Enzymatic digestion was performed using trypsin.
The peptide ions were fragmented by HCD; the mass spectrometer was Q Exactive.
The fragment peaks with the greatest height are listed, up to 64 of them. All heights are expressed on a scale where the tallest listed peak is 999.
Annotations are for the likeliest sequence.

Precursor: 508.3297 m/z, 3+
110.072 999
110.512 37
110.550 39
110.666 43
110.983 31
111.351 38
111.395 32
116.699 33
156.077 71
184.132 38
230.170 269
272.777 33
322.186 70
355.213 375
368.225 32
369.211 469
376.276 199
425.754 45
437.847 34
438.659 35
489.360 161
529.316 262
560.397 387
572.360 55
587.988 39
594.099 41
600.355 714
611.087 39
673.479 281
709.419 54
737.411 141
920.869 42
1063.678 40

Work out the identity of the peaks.
H immonium at 110.07, intact tag at 230.17, int AHL at 322.19, b5 2+ at 369.21, y1 at 376.28, b6 2+ at 425.75, y2 at 489.36, b3 at 529.32, y3 at 560.40, a4 at 572.36, b4 at 600.36, y4 at 673.48, a5 at 709.42, b5 at 737.41

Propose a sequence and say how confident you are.
[TMT6plex]-GLEAHLIALK[TMT6plex] (confidence 0.99)